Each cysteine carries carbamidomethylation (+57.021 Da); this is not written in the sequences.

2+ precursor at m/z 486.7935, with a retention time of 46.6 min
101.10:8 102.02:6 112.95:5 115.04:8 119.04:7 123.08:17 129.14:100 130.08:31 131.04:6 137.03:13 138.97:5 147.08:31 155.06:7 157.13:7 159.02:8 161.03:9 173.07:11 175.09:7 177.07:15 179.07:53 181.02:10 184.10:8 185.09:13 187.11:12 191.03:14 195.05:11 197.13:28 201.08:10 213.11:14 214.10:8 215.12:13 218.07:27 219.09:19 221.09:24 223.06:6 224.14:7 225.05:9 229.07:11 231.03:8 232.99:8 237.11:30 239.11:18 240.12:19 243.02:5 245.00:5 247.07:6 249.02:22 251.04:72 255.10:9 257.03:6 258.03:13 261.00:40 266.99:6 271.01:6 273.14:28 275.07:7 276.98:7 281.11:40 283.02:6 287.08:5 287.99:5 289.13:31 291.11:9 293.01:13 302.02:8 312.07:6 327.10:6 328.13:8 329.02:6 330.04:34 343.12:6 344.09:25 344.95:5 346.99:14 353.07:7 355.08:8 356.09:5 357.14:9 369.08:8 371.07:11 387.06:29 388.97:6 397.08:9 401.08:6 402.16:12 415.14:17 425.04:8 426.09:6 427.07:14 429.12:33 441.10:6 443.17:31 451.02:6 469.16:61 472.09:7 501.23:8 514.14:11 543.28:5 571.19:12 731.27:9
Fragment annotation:
147.08  y1 +K
218.07  y2 +A
289.13  y3 +A
402.16  y4 +L
501.23  y5 +V
251.04  y5²⁺
731.27  y7 +DD
357.14  b3 +KID
472.09  b4 +D
571.19  b5 +V
129.14  y1-H2O
224.14  b2-H2O
225.05  b2-NH3
101.10  a1
Best candidate: KIDDVLAAK
P(correct): 99%
Matched intensity: 23%
Bonds covered: 7 of 8
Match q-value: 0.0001
Protein match: Ribosome-recycling factor (frr, Q9KPV5)
Observed mass: 971.572 Da
Order not fixed by the main ion series: K1-I2

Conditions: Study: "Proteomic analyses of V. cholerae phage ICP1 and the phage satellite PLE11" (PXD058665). The study's record names Vibrio cholerae O1 biovar El Tor str. N16961 and Vibrio phage ICP1_2006_E. The sample: strain: ICP1_2006_Dha_E deltaCRISPR deltacas2-3; material: purified ICP1 virions; genotype: PLE-negative host; treatment: infection with ICP1_2006_Dha_E deltaCRISPR deltacas2-3 at MOI 2.5. Proteins were subjected to digestion with trypsin. Acquisition: HCD on Orbitrap Fusion Lumos. Low-resolution MS/MS; allow 0.5 m/z on fragment masses.